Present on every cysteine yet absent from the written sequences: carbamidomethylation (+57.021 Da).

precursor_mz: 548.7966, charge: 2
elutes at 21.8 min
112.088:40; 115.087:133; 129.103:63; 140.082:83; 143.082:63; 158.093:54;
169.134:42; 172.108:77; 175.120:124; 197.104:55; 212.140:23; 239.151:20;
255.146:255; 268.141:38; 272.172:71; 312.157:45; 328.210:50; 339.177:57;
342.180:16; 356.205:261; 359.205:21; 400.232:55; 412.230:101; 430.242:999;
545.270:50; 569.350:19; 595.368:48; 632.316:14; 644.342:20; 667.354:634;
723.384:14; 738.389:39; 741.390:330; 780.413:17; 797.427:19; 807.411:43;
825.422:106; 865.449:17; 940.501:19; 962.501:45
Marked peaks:
y1 +R	175.120
y2 +P	272.172
y3 +S	359.205
y4 +A	430.242
y5 +D	545.270
y6 +V	644.342
y7 +P	741.390
b2 +AA	143.082
b4 +GR	356.205
b7 +PVD	667.354
b8 +A	738.389
b9 +S	825.422
y1-NH3	158.093
y2-NH3	255.146
y3-NH3	342.180
y4-H2O	412.230
y7-H2O	723.384
b4-NH3	339.177
b9-H2O	807.411
a2	115.087
a3	172.108
a4	328.210
a9	797.427
internal-PVD	312.157
immonium R-NH3	112.088
Sequence: AAGRPVDASPR - 99%
Calculated monoisotopic mass: 1095.5785 Da
Precursor mass error: +0.1 ppm
Share of listed intensity explained: 87%
Protein: Cytoplasmic dynein 1 light intermediate chain 1 (DYNC1LI1, Q9Y6G9)
Position in protein: 390-400
Protein's organism: Homo sapiens
Order not shown by the fragments: G3-R4

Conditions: Sample source (organism): Homo sapiens. Fragmentation = HCD.